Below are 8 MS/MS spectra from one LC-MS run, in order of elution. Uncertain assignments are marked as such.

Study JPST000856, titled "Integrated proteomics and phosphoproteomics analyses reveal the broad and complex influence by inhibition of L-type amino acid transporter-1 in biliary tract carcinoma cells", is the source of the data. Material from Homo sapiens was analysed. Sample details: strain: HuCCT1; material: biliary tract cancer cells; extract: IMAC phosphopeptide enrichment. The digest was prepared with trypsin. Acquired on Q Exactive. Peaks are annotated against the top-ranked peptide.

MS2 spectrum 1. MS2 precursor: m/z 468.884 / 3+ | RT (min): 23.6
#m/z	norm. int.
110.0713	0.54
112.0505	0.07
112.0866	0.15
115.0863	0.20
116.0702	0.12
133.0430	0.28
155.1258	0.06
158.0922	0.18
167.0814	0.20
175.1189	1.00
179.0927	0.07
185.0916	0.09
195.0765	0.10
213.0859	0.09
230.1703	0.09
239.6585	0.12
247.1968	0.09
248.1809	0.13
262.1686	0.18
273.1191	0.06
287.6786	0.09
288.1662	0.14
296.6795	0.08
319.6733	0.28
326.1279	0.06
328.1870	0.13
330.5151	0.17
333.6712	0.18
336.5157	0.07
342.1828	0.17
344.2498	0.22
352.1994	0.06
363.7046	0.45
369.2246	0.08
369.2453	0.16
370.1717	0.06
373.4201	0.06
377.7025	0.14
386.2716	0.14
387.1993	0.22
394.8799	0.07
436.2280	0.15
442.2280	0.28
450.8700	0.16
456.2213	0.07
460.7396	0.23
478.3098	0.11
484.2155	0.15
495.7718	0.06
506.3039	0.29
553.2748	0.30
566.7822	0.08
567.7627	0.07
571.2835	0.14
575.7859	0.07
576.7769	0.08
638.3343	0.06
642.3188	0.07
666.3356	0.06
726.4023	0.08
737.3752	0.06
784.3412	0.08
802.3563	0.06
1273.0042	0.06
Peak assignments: 175.1189 y1, 387.1993 y3, 326.1279 y5(2+), 386.2716 b1, 262.1686 b2(2+), 342.1828 b3(2+), 377.7025 b4(2+), 158.0922 y1-17, 273.1191 y2-17, 370.1717 y3-17, 456.2213 y4-98, 553.2748 y5-98, 784.3412 y7-98, 506.3039 b2-17, 666.3356 b3-17, 333.6712 b3-17(2+), 737.3752 b4-17, 460.7396 b6-98(2+), 566.7822 b8-98(2+), 436.2280 prec-98(3+), 185.0916 int(PD-28), 213.0859 int(PD), 110.0713 imm H, 112.0866 imm R-17, 133.0430 imm C(cam), 230.1703 whole tag
Suggested sequence: [TMT6plex]-RHC[Carbamidomethyl]APS[Phospho]PDR
Probability correct: 99%
Alternatives: none
Taxon: Homo sapiens; Order not shown by the fragments: P5-S6, P7-D8

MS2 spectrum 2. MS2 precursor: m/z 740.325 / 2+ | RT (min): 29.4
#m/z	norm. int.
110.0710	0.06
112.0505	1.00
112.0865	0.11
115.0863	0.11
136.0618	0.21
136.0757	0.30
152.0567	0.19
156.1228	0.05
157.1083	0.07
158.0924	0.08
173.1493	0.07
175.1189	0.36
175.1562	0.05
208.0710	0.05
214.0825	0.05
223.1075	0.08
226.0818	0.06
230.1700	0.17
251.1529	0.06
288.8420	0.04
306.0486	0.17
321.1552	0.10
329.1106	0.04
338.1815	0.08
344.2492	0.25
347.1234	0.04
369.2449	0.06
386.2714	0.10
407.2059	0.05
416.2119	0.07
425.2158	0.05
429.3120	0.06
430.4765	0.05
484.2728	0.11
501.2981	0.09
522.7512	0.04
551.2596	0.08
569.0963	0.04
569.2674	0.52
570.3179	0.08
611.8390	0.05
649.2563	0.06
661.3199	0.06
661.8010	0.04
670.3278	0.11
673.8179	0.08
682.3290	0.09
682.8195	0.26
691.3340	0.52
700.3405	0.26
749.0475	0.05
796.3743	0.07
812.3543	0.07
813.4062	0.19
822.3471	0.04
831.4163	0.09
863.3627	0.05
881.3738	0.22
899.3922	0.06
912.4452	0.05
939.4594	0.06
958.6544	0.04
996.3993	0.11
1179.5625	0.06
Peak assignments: 175.1189 y1, 338.1815 y2, 425.2158 y3, 569.2674 y5, 812.3543 y7, 386.2714 b1, 501.2981 b2, 157.1083 y1-18, 158.0924 y1-17, 321.1552 y2-17, 407.2059 y3-18, 551.2596 y5-18, 881.3738 y8-98, 996.3993 y9-98, 484.2728 b2-17, 570.3179 b3-98, 813.4062 b5-98, 522.7512 b8-98(2+), 691.3340 prec-98(2+), 112.0865 imm R-17, 136.0757 imm Y, 230.1700 whole tag
Suggested sequence: [TMT6plex]-RDS[Phospho]QDGSSYR
Probability correct: 99%
Alternatives: none
Taxon: Homo sapiens; Order not shown by the fragments: Q4-D5, G6-S7

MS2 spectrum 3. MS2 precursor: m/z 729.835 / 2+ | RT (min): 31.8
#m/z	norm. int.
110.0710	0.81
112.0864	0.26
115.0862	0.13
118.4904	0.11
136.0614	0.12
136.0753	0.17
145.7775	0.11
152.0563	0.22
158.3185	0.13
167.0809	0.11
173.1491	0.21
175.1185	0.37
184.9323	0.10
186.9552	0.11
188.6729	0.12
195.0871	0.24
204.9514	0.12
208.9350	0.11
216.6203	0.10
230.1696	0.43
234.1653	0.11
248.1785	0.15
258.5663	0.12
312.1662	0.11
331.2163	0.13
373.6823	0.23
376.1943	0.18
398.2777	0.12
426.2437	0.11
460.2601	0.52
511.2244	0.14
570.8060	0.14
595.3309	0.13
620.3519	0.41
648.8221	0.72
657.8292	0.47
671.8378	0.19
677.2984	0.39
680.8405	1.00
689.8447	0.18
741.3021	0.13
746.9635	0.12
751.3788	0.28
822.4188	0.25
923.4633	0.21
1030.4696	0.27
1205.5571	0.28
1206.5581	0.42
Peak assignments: 175.1185 y1, 331.2163 b1, 460.2601 b2, 751.3788 b4, 822.4188 b5, 923.4633 b6, 1030.4696 y9-98, 595.3309 a3, 680.8405 prec-98(2+), 110.0710 imm H, 112.0864 imm R-17, 136.0753 imm Y, 230.1696 whole tag
Suggested sequence: [TMT6plex]-TEYQATHGS[Phospho]R
Probability correct: 98%
Alternatives: none
Taxon: Homo sapiens; Order not shown by the fragments: Y3-Q4, H7-S9

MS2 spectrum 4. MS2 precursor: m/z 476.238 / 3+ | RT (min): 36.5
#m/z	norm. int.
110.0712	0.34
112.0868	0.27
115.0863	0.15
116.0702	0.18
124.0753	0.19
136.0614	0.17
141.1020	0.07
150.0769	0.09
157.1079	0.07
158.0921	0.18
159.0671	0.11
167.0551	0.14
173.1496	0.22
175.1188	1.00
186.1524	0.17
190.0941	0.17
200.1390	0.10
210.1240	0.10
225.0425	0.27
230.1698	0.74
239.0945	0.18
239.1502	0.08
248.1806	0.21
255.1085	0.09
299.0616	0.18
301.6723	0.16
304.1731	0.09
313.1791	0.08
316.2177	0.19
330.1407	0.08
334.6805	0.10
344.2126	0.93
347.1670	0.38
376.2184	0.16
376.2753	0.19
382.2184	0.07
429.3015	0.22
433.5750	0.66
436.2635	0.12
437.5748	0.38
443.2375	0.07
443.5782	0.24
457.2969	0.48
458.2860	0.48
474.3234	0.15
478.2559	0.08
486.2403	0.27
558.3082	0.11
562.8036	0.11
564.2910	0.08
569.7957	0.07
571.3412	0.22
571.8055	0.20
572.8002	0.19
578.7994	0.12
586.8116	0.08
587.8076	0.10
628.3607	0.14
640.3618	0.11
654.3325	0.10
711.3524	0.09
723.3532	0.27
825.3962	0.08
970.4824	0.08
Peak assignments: 175.1188 y1, 347.1670 y3, 301.6723 y5(2+), 344.2126 b1, 457.2969 b2, 571.3412 b3, 157.1079 y1-18, 158.0921 y1-17, 330.1407 y3-17, 486.2403 y4-17, 640.3618 b4-18, 316.2177 a1, 429.3015 a2, 443.5782 prec-98(3+), 112.0868 imm R-17, 230.1698 whole tag
Suggested sequence: [TMT6plex]-NLNSS[Phospho]VRGDR
Probability correct: 50%
Alternatives: [TMT6plex]-NLNS[Phospho]SVRGDR [45%]
Too few site-determining ions to place the modification firmly.
Taxon: Homo sapiens

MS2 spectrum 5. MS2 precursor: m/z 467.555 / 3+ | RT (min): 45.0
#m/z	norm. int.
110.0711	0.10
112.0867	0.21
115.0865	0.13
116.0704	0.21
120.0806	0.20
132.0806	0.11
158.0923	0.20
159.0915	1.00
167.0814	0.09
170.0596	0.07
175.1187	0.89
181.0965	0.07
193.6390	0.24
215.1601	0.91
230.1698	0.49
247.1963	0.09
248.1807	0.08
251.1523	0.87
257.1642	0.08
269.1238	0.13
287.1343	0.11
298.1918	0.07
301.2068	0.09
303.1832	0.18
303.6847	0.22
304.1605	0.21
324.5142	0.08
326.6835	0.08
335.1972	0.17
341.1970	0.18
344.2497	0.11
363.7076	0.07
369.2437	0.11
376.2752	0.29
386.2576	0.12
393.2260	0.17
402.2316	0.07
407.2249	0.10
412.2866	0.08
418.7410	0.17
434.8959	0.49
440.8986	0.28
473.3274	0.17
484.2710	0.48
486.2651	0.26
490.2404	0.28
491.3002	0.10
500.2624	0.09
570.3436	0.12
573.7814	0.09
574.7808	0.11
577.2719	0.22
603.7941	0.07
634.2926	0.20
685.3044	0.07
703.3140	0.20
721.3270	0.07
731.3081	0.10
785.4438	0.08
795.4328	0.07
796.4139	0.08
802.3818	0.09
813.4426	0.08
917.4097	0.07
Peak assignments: 175.1187 y1, 304.1605 y2, 490.2404 y3, 577.2719 y4, 634.2926 y5, 193.6390 b1(2+), 251.1523 b2(2+), 158.0923 y1-17, 287.1343 y2-17, 703.3140 y6-98, 802.3818 y7-98, 917.4097 y8-98, 484.2710 b2-17, 335.1972 b4-98(2+), 363.7076 b5-98(2+), 813.4426 b6-98, 407.2249 b6-98(2+), 500.2624 b7-98(2+), 434.8959 prec-98(3+), 112.0867 imm R-17, 159.0915 imm W, 230.1698 whole tag
Suggested sequence: [TMT6plex]-RDVS[Phospho]GSWER
Probability correct: 99%
Alternatives: none
Taxon: Homo sapiens; Order not shown by the fragments: V3-S4

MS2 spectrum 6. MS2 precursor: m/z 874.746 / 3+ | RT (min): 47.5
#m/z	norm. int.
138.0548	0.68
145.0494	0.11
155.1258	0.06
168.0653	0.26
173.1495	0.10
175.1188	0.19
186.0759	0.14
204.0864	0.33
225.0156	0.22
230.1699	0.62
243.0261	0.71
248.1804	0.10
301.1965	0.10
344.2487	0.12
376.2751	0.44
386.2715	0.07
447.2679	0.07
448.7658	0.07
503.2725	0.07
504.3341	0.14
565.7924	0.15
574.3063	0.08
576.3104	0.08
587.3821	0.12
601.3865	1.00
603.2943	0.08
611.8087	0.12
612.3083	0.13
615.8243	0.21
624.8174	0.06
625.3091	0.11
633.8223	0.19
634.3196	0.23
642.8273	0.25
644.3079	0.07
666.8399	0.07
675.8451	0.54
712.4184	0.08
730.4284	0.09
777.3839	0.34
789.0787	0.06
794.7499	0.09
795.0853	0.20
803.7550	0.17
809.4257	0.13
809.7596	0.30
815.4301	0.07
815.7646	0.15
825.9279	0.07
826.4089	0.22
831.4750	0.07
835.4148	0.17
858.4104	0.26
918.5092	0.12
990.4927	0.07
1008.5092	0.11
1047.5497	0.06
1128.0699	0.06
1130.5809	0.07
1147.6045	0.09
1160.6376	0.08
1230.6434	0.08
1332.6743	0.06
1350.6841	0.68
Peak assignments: 376.2751 y1, 504.3341 y2, 601.3865 y3, 301.1965 y3(2+), 730.4284 y4, 831.4750 y5, 918.5092 y6, 1047.5497 y7, 1160.6376 y8, 386.2715 b1, 712.4184 y4-18, 448.7658 b6-98(2+), 230.1699 whole tag
Suggested sequence: [TMT6plex]-RSRPTS[Phospho]EGS[Phospho]DIESTEPQK[TMT6plex]
Probability correct: 60%
Alternatives: [TMT6plex]-RS[Phospho]RPTSEGS[Phospho]DIESTEPQK[TMT6plex] [20%]; [TMT6plex]-RSRPT[Phospho]SEGS[Phospho]DIESTEPQK[TMT6plex] [15%]
Too few site-determining ions to place the modification firmly.
Taxon: Homo sapiens

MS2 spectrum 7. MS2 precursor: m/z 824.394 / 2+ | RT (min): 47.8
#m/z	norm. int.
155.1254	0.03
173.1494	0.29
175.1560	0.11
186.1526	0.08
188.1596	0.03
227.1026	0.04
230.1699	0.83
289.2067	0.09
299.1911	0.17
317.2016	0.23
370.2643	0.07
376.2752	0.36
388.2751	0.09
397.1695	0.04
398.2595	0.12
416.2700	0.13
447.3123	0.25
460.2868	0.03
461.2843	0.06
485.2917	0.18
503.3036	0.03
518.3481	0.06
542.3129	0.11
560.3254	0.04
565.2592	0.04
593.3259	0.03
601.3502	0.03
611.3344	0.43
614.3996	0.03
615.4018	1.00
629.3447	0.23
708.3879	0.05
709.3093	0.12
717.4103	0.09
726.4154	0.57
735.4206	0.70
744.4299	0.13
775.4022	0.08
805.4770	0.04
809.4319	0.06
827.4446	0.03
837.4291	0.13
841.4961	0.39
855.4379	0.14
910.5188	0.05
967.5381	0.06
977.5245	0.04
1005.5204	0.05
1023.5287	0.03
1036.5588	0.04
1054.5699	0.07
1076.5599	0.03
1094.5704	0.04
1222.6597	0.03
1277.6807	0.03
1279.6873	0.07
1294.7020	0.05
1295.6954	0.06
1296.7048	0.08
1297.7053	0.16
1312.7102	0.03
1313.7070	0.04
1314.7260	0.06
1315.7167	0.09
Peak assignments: 376.2752 y1, 447.3123 y2, 518.3481 y3, 615.4018 y4, 841.4961 y6, 397.1695 b1, 910.5188 y7-98, 967.5381 y8-98, 1054.5699 y9-98, 398.2595 b2-98, 485.2917 b3-98, 565.2592 b3-18, 542.3129 b4-98, 709.3093 b5-98, 775.4022 prec-98(2+), 230.1699 whole tag
Suggested sequence: [TMT6plex]-S[Phospho]VSGS[Phospho]PEPAAK[TMT6plex]
Probability correct: 60%
Alternatives: [TMT6plex]-SVS[Phospho]GS[Phospho]PEPAAK[TMT6plex] [40%]
Too few site-determining ions to place the modification firmly.
Taxon: Homo sapiens

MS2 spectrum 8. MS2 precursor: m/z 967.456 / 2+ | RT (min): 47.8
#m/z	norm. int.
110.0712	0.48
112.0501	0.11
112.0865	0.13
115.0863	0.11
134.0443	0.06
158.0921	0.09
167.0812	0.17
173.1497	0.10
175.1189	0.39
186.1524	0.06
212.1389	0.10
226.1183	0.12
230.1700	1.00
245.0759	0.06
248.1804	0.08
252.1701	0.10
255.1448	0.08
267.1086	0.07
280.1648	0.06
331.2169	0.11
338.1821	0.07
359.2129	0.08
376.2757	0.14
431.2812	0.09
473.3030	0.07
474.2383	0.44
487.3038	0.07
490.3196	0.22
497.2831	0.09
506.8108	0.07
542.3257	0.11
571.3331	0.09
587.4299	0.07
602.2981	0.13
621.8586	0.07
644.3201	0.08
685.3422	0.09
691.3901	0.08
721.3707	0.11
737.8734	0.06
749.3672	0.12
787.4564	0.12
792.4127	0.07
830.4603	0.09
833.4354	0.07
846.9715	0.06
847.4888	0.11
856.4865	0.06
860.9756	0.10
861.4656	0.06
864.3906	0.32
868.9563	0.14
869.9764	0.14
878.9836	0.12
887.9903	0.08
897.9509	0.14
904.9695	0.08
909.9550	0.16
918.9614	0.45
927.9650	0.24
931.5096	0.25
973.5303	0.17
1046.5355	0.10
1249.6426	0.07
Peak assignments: 175.1189 y1, 497.2831 y4, 847.4888 y7, 359.2129 b1, 474.2383 b2, 602.2981 b3, 749.3672 b4, 158.0921 y1-17, 255.1448 y2-17, 830.4603 y7-17, 973.5303 y9-98, 331.2169 a1, 721.3707 a4, 112.0865 imm R-17, 230.1700 whole tag
Suggested sequence: [TMT6plex]-EDQFNGS[Phospho]PPRPQPR
Probability correct: 99%
Alternatives: none
Taxon: Homo sapiens; Order not shown by the fragments: N5-S7, P8-R10, P11-P13